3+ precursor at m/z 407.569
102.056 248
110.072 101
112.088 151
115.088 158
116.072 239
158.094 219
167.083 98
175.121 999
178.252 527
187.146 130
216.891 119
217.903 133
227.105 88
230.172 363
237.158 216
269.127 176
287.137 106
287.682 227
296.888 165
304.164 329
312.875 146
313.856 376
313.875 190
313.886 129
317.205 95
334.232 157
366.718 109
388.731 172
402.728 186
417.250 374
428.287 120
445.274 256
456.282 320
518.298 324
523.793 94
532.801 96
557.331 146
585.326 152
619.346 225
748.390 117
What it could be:
1. (+229.16)-SRETTIER, probability 0.99
Modified residues: a TMT 6/10/11-plex tag on the N-terminus; Elemental formula: C47[13C]4H90N15[15N]O18; Monoisotopic mass: 1219.6724 Da; Intensity explained: 53%; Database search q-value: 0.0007; Protein match: Transcription-repair-coupling factor (mfd, B8FZB7); Location: 114-121; Species: Desulfitobacterium hafniense; Precursor neutral mass: 1219.685 Da; Order not shown by the fragments: none
Peak labels: 175.121 is y1 | 304.164 is y2 | 417.250 is y3 | 518.298 is y4 | 619.346 is y5 | 748.390 is y6 | 317.205 is b1 | 237.158 is b2²⁺ | 402.728 is b5²⁺ | 523.793 is b7²⁺ | 158.094 is y1-NH3 | 287.137 is y2-NH3 | 456.282 is b2-NH3 | 585.326 is b3-NH3 | 102.056 is immonium E | 112.088 is immonium R-NH3 | 230.172 is cleaved tag

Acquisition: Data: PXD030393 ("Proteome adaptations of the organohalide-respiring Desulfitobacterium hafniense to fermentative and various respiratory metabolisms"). Origin (species): Desulfitobacterium hafniense DCB-2. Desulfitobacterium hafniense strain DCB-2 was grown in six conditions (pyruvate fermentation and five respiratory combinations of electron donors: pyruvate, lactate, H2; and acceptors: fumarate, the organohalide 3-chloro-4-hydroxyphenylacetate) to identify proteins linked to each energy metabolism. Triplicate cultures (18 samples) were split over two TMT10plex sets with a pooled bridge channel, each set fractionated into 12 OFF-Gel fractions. Sample details: strain: DCB-2; material: cells; extract: OFF-Gel peptide fraction; fraction: 07. Proteins were proteolysed with trypsin. Measured on Orbitrap Fusion Lumos (HCD).